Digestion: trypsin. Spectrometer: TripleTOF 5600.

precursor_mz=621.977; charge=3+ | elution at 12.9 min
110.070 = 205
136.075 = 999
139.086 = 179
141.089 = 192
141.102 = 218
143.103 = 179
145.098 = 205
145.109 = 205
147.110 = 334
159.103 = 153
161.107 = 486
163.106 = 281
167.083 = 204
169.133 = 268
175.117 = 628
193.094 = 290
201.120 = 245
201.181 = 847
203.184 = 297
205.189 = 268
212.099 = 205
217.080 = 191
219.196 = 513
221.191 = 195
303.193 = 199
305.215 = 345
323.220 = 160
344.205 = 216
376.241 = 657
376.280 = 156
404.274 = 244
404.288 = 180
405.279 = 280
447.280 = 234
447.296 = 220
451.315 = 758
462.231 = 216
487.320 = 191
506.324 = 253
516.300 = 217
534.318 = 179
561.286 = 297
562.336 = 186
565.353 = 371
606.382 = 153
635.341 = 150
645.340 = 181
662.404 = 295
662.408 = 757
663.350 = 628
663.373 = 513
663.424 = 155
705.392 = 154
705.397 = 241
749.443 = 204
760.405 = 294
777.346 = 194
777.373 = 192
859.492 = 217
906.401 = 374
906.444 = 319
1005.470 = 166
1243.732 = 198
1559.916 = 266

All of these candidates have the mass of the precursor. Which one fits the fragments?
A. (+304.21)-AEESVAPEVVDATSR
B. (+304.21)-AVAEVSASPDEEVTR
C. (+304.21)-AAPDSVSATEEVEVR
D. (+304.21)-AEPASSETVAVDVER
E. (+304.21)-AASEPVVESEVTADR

E: (+304.21)-AASEPVVESEVTADR. b and y ions with a match: 2 for A, 2 for B, 4 for C, 3 for D and 12 for E.

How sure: very high
Marked peaks: 376.241 = b1, 175.117 = y1, 663.350 = b4, 906.401 = y8, 561.286 = y5, 760.405 = b5, 506.324 = a3, 447.280 = b2, 516.300 = b3-H2O, 859.492 = b6, 462.231 = y4, 777.373 = y7, 645.340 = b4-H2O, 534.318 = b3, 1005.470 = y9